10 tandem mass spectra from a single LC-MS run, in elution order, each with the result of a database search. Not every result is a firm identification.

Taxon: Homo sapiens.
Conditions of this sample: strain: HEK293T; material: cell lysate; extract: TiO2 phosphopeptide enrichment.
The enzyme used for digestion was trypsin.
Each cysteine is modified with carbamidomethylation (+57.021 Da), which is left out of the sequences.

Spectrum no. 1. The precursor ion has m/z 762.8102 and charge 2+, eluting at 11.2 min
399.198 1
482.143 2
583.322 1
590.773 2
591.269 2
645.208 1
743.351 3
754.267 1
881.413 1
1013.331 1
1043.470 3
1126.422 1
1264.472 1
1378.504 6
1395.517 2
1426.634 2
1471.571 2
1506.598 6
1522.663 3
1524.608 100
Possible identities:
  TY[+79.9663]HYHCALHDK [0.98]
Mass error: +2.7 ppm; Protein match: PHD finger protein 6 (PHF6, Q8IWS0); Location: 102-112; Protein's organism: Homo sapiens; Stretches of unproven order: T1-Y2, H9-D10
Interpreted peaks: 1524.608 = precursor | 1378.504 = b10 | 1043.470 = y8 | 743.351 = y6 | 482.143 = b3 | 591.269 = y9++ 13C | 590.773 = y9++ | 645.208 = b4 | 1126.422 = b8 | 1013.331 = b7 | 399.198 = y3 | 583.322 = y5

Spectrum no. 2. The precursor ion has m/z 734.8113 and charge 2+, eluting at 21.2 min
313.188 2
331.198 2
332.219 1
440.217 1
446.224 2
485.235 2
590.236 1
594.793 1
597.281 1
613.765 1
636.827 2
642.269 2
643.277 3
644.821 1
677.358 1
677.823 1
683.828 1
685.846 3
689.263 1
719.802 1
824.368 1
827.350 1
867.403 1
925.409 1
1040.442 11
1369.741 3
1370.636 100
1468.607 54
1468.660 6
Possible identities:
  IRY[+79.9663]ES[+79.9663]LTDPSK [0.60]
  IRY[+79.9663]ESLT[+79.9663]DPSK [0.30]
The doubt is over which residue is modified.
Interpreted peaks, assuming the first: 1468.607 = precursor | 1040.442 = b8-H3PO4 | 446.224 = y4 | 331.198 = y3 | 313.188 = y3-H2O | 642.269 = b4 | 485.235 = a3 | 925.409 = b7-H3PO4 | 827.350 = y7 | 824.368 = b6-H3PO4

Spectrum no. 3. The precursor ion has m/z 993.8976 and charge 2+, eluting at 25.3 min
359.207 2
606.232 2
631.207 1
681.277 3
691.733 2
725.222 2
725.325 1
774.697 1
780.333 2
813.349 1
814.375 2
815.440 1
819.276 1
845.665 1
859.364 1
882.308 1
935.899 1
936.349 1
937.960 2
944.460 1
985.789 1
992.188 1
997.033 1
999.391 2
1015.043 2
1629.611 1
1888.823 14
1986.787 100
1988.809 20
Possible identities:
  SGKY[+79.9663]DLDFKS[+79.9663]PDDPSR [0.30]
  S[+79.9663]GKYDLDFKS[+79.9663]PDDPSR [0.25]
The doubt is over which residue is modified.
Interpreted peaks, assuming the first: 1986.787 = precursor | 359.207 = y3 | 631.207 = b5

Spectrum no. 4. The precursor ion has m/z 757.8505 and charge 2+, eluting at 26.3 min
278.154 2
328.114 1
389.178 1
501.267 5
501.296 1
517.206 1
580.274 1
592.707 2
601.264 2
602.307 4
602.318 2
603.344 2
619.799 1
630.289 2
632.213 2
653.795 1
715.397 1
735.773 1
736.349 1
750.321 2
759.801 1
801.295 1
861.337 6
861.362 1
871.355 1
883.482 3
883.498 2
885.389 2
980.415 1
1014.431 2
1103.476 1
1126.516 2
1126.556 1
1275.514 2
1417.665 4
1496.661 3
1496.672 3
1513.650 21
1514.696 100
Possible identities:
  PYQY[+79.9663]PALTPEQK [0.90]
Mass error: +0.7 ppm; Protein match: Fructose-bisphosphate aldolase A (ALDOA, P04075); Location: 2-13; Protein's organism: Homo sapiens; Stretches of unproven order: Y2-Q3, P5-A6, P9-K12
Interpreted peaks: 1514.696 = precursor | 501.267 = y4 | 1417.665 = y11 | 883.482 = y8 | 632.213 = b4 | 602.318 = y5 | 1126.516 = y9 | 1014.431 = b8 | 715.397 = y6 | 389.178 = b3

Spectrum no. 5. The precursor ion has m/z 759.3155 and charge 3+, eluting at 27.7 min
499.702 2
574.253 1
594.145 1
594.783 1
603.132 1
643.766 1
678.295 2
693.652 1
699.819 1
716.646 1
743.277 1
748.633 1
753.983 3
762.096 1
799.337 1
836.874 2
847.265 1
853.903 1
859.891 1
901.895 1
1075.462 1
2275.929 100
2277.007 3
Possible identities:
  EDTEEHHLRDY[+79.9663]FEQYGK [0.35]
  EDTEEHHLRDYFEQY[+79.9663]GK [0.25]
The doubt is over which residue is modified.
Interpreted peaks, assuming the first: 2275.929 = precursor | 836.874 = y12++ | 574.253 = b9++ | 699.819 = y10++

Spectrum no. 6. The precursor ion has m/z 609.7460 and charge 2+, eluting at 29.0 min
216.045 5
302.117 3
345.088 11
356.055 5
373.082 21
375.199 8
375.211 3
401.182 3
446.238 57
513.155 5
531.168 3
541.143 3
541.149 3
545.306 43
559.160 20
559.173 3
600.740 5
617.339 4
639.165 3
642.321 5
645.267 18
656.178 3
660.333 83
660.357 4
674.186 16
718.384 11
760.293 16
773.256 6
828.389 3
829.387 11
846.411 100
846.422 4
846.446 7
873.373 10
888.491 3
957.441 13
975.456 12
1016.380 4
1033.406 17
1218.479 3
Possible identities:
  Y[+79.9663]EWDVAEAR [0.99]
Mass error: +1.7 ppm; Protein match: Elongation factor 2 (EEF2, P13639); Location: 639-647; Protein's organism: Homo sapiens; Stretches of unproven order: E7-R9
Interpreted peaks: 846.411 = y7 | 660.333 = y6 | 446.238 = y4 | 545.306 = y5 | 373.082 = b2 | 559.160 = b3 | 674.186 = b4 | 957.441 = y8-H2O | 975.456 = y8 | 829.387 = y7-NH3 | 345.088 = a2 | 375.199 = y3 | 773.256 = b5 | 600.740 = precursor-H2O++ | 642.321 = y6-H2O | 216.045 = a1 | 656.178 = b4-H2O | 541.149 = b3-H2O | 531.168 = a3 | 401.182 = internal-WDV | 1218.479 = precursor

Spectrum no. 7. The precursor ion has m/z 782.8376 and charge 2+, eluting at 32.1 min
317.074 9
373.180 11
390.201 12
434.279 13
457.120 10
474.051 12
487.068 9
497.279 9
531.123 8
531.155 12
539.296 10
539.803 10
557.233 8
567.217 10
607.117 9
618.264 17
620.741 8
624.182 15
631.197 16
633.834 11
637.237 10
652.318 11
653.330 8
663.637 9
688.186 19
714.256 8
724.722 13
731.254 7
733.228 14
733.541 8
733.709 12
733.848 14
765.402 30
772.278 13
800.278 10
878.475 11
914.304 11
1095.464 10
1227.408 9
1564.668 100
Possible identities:
  Y[+79.9663]Y[+79.9663]VTIIDAPGHR [0.90]
Mass error: +5.3 ppm; Stretches of unproven order: V3-T4, D7-R12
Interpreted peaks: 1564.668 = precursor | 765.402 = y7 | 733.848 = precursor-H3PO4++ | 772.278 = a5 | 878.475 = y8 | 652.318 = y6 | 539.803 = y10++ | 800.278 = b5 | 487.068 = b2

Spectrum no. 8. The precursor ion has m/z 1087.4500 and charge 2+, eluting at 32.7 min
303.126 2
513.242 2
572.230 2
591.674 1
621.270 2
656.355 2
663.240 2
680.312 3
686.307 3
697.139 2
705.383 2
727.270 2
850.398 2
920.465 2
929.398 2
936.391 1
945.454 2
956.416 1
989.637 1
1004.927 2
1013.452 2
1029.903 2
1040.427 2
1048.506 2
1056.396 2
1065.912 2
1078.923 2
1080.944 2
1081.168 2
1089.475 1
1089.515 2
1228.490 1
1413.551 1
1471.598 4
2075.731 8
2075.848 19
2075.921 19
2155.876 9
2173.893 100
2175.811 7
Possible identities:
  NSTGGTSVGWDS[+79.9663]PPAS[+79.9663]PLQR [0.50]
  NSTGGTS[+79.9663]VGWDSPPAS[+79.9663]PLQR [0.05]
The doubt is over which residue is modified.
Interpreted peaks, assuming the first: 2173.893 = precursor | 686.307 = b8-H2O | 680.312 = y5 | 303.126 = b3 | 1078.923 = precursor-NH3++ | 945.454 = y8 | 727.270 = y12-NH3++ | 929.398 = b10-H2O | 1413.551 = y11 | 936.391 = y17++

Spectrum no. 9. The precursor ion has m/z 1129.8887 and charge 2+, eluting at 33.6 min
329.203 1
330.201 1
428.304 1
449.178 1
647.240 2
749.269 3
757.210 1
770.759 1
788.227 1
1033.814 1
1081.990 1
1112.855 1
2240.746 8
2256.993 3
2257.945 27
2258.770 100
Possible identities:
  WDFDTQEEY[+79.9663]SEY[+79.9663]MNNK [0.30]
  WDFDTQEEYS[+79.9663]EY[+79.9663]MNNK [0.15]
  WDFDT[+79.9663]QEEYSEY[+79.9663]MNNK [0.10]
The doubt is over which residue is modified.
Interpreted peaks, assuming the first: 2258.770 = precursor | 749.269 = y5 | 647.240 = b5-H2O | 449.178 = b3

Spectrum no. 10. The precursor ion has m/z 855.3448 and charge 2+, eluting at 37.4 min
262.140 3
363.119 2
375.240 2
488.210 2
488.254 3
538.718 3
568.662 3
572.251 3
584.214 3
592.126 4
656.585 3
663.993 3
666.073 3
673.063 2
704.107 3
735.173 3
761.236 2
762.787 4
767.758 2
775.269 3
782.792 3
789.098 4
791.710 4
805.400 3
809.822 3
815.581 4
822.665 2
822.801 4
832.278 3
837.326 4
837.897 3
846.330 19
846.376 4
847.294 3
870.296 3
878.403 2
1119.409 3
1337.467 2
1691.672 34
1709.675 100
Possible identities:
  EKY[+79.9663]DTDFY[+79.9663]ILDK [0.50]
  EKYDT[+79.9663]DFY[+79.9663]ILDK [0.10]
The doubt is over which residue is modified.
Interpreted peaks, assuming the first: 1709.675 = precursor | 846.330 = precursor-H2O++ | 832.278 = b6 | 262.140 = y2 | 878.403 = y6 | 488.210 = y7-H2O++